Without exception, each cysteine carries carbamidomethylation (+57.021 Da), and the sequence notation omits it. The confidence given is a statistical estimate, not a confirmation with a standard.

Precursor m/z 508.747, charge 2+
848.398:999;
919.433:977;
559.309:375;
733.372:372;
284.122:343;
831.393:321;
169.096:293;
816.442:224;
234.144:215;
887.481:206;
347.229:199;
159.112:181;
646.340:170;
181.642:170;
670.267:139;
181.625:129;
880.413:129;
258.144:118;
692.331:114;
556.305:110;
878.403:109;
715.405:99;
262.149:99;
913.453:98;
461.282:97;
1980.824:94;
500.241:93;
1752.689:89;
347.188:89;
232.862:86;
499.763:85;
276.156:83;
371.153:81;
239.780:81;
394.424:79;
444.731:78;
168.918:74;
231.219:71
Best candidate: PADSSPDLSK
Match confidence: very high
Mods: none
Molecular formula: C42H69N11O18
Bond coverage: 7 of 9
From protein: Alpha-1,2-mannosyltransferase MNN5 (MNN5, P46982)
Measured neutral mass: 1015.479 Da
Annotated peaks: 169.10 [b2+]; 234.14 [y2+]; 284.12 [b3+]; 347.23 [y3+]; 371.15 [b4+]; 500.24 [precursor-NH3++]; 559.31 [y5+]; 646.34 [y6+]; 670.27 [b7+]; 733.37 [y7+]; 848.40 [y8+]; 919.43 [y9+]

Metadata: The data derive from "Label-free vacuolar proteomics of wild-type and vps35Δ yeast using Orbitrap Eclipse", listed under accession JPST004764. Sample species: Saccharomyces cerevisiae. The sample: strain: BY4741; material: isolated vacuoles; genotype: vps35 deletion; time: stationary phase. The peptides come from proteins digested with trypsin. Mass spectrometer: Orbitrap Eclipse. Fragmentation method: HCD.